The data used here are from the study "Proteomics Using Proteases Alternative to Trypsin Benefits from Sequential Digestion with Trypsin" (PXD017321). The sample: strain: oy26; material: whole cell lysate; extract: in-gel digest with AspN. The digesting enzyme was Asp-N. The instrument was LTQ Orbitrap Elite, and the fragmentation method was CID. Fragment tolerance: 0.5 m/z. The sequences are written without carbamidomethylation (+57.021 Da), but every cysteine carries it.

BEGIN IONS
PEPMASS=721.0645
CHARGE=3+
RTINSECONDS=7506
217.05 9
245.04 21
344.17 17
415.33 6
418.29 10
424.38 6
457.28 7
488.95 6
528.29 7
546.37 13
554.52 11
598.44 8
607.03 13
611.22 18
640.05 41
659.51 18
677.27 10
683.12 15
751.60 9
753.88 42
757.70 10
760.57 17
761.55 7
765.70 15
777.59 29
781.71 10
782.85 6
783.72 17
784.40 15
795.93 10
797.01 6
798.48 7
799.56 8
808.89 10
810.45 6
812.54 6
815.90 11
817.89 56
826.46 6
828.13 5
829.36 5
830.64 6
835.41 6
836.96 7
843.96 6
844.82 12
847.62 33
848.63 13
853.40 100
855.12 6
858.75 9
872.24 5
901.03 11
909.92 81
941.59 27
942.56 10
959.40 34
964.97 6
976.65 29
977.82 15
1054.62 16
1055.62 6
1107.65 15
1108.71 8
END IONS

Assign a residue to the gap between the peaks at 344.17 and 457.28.
The step is 113.11; leucine or isoleucine (L/I) has residue mass 113.08 and matches it.

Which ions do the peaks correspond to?
y4 418.29; y5 +K 546.37; y6 +L 659.51; y7 +T 760.57; y8 +S 847.62; y8^2 424.38; y9 +E 976.65; y9^2 488.95; y10 +M 1107.65; y10^2 554.52; y11^2 +I 611.22; y14^2 +GLD 753.88; y15^2 +K 817.89; y16^2 +A 853.40; y17^2 +I 909.92; y17^3 607.03; y18^2 +V 959.40; y18^3 640.05; y19^3 +E 683.12; b2 +DE 245.04; b3 +V 344.17; b4 +I 457.28; b5 +A 528.29; b8 +KGL 826.46; b9 +D 941.59; b10 +I 1054.62; y8-NH3 830.64; b15-H2O^2 799.56; a8 798.48; y7+i 761.55; y8+i 848.63; b9+i 942.56; y9+i 977.82; b10+i 1055.62; y10+i 1108.71

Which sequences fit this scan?
- DEVIAKGLDIMESTLKALSK (99%)

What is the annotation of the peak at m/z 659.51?
Ion y6 is the peak at m/z 659.51: the last 6 residues (LKALSK), charge 1+.

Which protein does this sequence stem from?
Probable acetylornithine aminotransferase, mitochondrial (arg1, O74548), residues 422 to 441.

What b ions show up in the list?
b2, b3, b4, b5, b8, b9 and b10.

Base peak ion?
That peak, m/z 853.40, is y16^2: the last 16 residues (AKGLDIMESTLKALSK), charge 2+.